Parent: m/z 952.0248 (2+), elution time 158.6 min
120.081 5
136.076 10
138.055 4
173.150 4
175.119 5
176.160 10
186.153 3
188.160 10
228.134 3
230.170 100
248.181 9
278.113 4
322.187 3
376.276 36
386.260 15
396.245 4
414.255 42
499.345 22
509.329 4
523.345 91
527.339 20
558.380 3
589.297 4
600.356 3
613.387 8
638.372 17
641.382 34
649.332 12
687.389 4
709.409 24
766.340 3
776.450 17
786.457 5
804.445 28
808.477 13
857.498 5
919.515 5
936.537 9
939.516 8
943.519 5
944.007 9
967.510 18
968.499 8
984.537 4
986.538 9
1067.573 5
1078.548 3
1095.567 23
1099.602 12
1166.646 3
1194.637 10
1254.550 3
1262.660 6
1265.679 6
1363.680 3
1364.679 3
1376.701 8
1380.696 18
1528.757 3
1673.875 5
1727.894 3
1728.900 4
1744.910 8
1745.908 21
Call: (tmt)-PSINYYQVADFK(tmt), probability 99%
Modified residues: a TMT 6/10/11-plex tag on the N-terminus and a TMT 6/10/11-plex tag on K12 | Elemental formula: C84[13C]8H137N17[15N]2O24 | Calculated mass: 1902.0293 Da | Precursor mass error: +3.0 ppm | Bond coverage: 10 of 11 | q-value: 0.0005 | Protein match: Ribonuclease T2 (RNASET2, O00584) | Species: Homo sapiens | Precursor neutral mass: 1902.035 Da | Residues the ladder does not order: P1-S2
Marked peaks:
120.081 5 Imm-F
136.076 10 Imm-Y
138.055 4 unknown
173.150 4 unknown
175.119 5 unknown
176.160 10 unknown
186.153 3 unknown
188.160 10 unknown
228.134 3 int IN
230.170 100 intact tag
248.181 9 unknown
278.113 4 int NY
322.187 3 unknown
376.276 36 y1
386.260 15 a2
396.245 4 b2-H2O
414.255 42 b2
499.345 22 a3
509.329 4 b3-H2O
523.345 91 y2
527.339 20 b3
558.380 3 unknown
589.297 4 unknown
600.356 3 unknown
613.387 8 a4
638.372 17 y3
641.382 34 b4
649.332 12 unknown
687.389 4 unknown
709.409 24 y4
766.340 3 unknown
776.450 17 a5
786.457 5 unknown
804.445 28 b5
808.477 13 y5
857.498 5 unknown
919.515 5 y6-NH3
936.537 9 y6
939.516 8 a6
943.519 5 unknown
944.007 9 unknown
967.510 18 b6
968.499 8 unknown
984.537 4 unknown
986.538 9 unknown
1067.573 5 a7
1078.548 3 b7-NH3
1095.567 23 b7
1099.602 12 y7
1166.646 3 a8
1194.637 10 b8
1254.550 3 unknown
1262.660 6 y8
1265.679 6 b9
1363.680 3 b10-NH3
1364.679 3 b10-NH3 M+1
1376.701 8 y9
1380.696 18 b10
1528.757 3 unknown
1673.875 5 unknown
1727.894 3 unknown
1728.900 4 unknown
1744.910 8 unknown
1745.908 21 unknown

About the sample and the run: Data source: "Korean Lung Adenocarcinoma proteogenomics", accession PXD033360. The sample analysed here came from Homo sapiens. The sample: material: lung tissue; clinical group: never-smoker lung adenocarcinoma without EGFR or ALK alteration; extract: tryptic peptides, high-pH reversed-phase fraction, global proteome; fraction: 9. Cleavage enzyme: trypsin. Acquisition details: instrument Q Exactive, fragmentation HCD.